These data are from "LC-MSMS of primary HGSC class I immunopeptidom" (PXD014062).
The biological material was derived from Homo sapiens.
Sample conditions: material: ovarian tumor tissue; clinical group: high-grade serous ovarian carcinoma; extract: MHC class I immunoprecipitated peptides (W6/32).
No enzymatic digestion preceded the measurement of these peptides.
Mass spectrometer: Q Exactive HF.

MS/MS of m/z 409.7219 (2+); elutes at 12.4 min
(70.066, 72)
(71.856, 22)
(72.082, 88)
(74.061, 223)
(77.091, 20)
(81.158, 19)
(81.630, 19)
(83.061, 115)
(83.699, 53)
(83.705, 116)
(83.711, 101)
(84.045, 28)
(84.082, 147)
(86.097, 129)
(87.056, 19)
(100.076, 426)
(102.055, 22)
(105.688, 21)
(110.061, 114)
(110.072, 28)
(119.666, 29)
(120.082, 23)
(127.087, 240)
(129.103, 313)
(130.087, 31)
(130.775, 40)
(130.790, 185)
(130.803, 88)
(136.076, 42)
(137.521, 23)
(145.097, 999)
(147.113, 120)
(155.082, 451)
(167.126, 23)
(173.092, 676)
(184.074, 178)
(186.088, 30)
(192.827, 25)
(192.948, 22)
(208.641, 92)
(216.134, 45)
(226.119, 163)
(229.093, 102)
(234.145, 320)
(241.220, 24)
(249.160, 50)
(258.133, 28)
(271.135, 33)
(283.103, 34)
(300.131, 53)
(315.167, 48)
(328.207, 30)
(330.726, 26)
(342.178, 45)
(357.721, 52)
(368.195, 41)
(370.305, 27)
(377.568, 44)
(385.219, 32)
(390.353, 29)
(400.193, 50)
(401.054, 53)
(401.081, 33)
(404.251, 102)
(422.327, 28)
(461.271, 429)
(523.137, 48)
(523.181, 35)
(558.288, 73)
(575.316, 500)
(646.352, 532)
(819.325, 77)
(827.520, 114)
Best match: ATANGGLSK
Estimated probability: 99%
Competing matches: none found
Molecular formula: C33H59N11O13; Calculated mass: 817.4294 Da; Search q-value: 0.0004; Source protein: P-selectin glycoprotein ligand 1 (SELPLG, Q14242); Protein positions: 378-386; Neutral mass: 817.429 Da; Order not shown by the fragments: A1-T2, G6-L7
Assigned peaks: y1 (147.11) | y2 (234.15) | y4 (404.25) | y5 (461.27) | y6 (575.32) | y7 (646.35) | b2 (173.09) | y1-H2O (129.10) | y1-NH3 (130.09) | y6-NH3 (558.29) | y7-NH3++ (315.17) | b2-H2O (155.08) | b3-H2O (226.12) | a2 (145.10) | a3 (216.13) | int. AN (186.09) | int. NGG (229.09) | int. ANGG (300.13) | int. NGGL (342.18) | Imm-T (74.06) | Imm-K-NH3 (84.08) | Imm-L/I (86.10) | Imm-N (87.06)